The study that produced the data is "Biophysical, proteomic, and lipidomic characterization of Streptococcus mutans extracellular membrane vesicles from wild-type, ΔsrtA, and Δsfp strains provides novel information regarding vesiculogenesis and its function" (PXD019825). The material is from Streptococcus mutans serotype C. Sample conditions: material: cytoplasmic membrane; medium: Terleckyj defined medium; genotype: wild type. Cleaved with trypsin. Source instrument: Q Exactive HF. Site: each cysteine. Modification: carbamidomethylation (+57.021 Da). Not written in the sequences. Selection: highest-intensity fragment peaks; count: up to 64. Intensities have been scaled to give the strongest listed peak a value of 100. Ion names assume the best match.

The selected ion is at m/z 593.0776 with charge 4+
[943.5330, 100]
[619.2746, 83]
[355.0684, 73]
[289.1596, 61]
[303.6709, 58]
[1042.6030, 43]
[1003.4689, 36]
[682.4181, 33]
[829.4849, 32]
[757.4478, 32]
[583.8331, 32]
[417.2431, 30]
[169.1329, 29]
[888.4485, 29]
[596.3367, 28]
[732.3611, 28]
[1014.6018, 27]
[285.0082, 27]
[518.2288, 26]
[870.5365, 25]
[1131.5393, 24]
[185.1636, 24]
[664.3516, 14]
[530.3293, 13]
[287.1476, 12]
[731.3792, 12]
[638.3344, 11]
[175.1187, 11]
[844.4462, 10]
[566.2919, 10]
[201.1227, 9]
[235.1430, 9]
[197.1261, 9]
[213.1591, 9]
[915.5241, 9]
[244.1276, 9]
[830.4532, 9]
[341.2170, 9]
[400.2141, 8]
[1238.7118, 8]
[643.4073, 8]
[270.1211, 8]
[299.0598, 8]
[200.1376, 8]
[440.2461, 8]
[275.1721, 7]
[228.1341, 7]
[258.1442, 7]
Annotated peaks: 175.1187 is y1+; 289.1596 is y2+; 518.2288 is y4+; 619.2746 is y5+; 732.3611 is y6+; 888.4485 is y8+; 1003.4689 is y9+; 566.2919 is y10++; 664.3516 is y12++; 844.4462 is y15++; 213.1591 is b2+; 682.4181 is b6+; 829.4849 is b7+; 943.5330 is b8+; 1042.6030 is b9+; 1238.7118 is b11+; 185.1636 is a2+; 1014.6018 is a9+; 169.1329 is VP-CO internal; 197.1261 is VP internal; 244.1276 is KD internal; 400.2141 is VKDG internal; 440.2461 is PVKD internal; 596.3367 is PVKDGV internal
Possible sequences:
1. VLVRVDFNVPVKDGVITNDNR 99%
Mods: none | Calculated mass: 2368.2863 Da | Matched intensity: 60% | Bond coverage: 13 of 20 | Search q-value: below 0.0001 | Species: Streptococcus mutans | Observed mass: 2368.281 Da | Order taken from the database: V1-L2, V3-D6, P10-V11, G14-V15, N18-D19